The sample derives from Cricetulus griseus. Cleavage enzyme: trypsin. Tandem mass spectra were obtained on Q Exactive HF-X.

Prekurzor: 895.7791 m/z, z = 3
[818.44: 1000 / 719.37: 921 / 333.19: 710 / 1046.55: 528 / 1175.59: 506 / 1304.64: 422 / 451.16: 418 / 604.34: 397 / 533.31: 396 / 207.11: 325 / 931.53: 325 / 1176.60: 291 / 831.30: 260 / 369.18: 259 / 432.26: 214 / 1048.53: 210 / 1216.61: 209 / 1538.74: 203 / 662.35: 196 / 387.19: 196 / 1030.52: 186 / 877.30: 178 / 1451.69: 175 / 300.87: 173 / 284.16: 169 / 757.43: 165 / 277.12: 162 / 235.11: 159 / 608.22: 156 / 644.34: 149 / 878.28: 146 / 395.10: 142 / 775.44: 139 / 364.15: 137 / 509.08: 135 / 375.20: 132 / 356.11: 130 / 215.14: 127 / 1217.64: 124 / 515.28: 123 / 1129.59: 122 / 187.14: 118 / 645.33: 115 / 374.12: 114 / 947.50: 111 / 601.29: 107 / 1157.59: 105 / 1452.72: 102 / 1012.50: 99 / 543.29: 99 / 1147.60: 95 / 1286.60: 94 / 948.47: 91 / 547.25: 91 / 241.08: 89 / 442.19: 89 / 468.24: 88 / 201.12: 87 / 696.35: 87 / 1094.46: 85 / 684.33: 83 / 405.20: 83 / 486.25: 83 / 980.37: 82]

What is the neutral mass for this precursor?
Result 2684.315 Da; calc: (m/z − 1.00728) × 3.

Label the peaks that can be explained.
333.19 y2, 432.26 y3, 533.31 y4, 604.34 y5, 719.37 y6, 818.44 y7, 931.53 y8, 1046.55 y9, 1175.59 y10, 1304.64 y11, 1451.69 y12, 1538.74 y13, 1012.50 y18^2+, 1286.60 y23^2+, 215.14 b2, 515.28 b5, 662.35 b6, 775.44 b7, 947.50 b9, 1048.53 b10, 1147.60 b11, 1157.59 y10-H2O, 284.16 b3-H2O, 644.34 b6-H2O, 645.33 b6-NH3, 757.43 b7-H2O, 1030.52 b10-H2O, 1129.59 b11-H2O, 1216.61 b12-H2O, 187.14 a2, 201.12 int(TV), 207.11 int(SF-CO), 235.11 int(SF), 277.12 int(FE), 356.11 int(EED-H2O), 364.15 int(SFE), 374.12 int(EED), 375.20 int(NFL), 387.19 int(LGDT)

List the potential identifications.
{"LTSVNFLGDTVSFEEDLVN[Deamidated]ATVWK": "firm"}

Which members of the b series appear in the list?
b2, b5, b6, b7, b9, b10 and b11.